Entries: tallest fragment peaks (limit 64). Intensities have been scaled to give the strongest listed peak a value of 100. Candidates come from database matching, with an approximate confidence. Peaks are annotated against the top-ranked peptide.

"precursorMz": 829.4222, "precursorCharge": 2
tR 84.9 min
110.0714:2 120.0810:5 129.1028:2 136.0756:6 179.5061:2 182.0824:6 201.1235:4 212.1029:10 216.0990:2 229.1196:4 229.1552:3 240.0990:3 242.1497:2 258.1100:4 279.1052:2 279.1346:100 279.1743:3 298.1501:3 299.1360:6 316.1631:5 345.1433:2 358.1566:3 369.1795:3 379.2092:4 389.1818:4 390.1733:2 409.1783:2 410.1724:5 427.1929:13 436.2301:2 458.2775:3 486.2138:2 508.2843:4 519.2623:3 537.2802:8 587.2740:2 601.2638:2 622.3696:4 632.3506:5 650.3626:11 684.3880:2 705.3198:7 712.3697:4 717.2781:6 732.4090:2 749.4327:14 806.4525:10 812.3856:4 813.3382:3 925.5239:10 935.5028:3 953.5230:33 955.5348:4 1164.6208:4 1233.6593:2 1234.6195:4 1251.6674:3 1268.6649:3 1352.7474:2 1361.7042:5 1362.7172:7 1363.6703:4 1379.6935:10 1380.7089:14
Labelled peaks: 182.0824 -> y1, 279.1346 -> y2, 705.3198 -> y6, 242.1497 -> b2, 379.2092 -> b3, 436.2301 -> b4, 537.2802 -> b5, 650.3626 -> b6, 749.4327 -> b7, 806.4525 -> b8, 953.5230 -> b9, 1164.6208 -> b11, 1251.6674 -> b12, 1379.6935 -> b13, 389.1818 -> y3-18, 519.2623 -> b5-18, 632.3506 -> b6-18, 732.4090 -> b7-17, 935.5028 -> b9-18, 1234.6195 -> b12-17, 1361.7042 -> b13-18, 622.3696 -> a6, 925.5239 -> a9, 212.1029 -> internal PN, 216.0990 -> internal SQ, 299.1360 -> internal PNS, 427.1929 -> internal PNSQ, 110.0714 -> imm. H, 120.0810 -> imm. F, 136.0756 -> imm. Y, 1362.7172 -> b13-18 13C, 1380.7089 -> b13 13C
Leading candidate: LQHGTIVGFPNSQPY (99%)
Modified residues: none
Elemental formula: C76H112N20O22
Bonds covered: 12 of 14
Source protein: glutamate dehydrogenase [NAD(P)(+)] (glud1b, Q6P3L9)
Protein positions: 337-351
Species: Danio rerio
Termini: one end was not made by the enzyme
Order taken from the database: L1-Q2, P10-N11

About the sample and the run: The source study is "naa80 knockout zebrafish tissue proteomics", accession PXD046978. Taxonomy: Danio rerio. Recorded for this sample: material: gut; genotype: wild type. For digestion, trypsin was used. Setup: Orbitrap Exploris 480, HCD.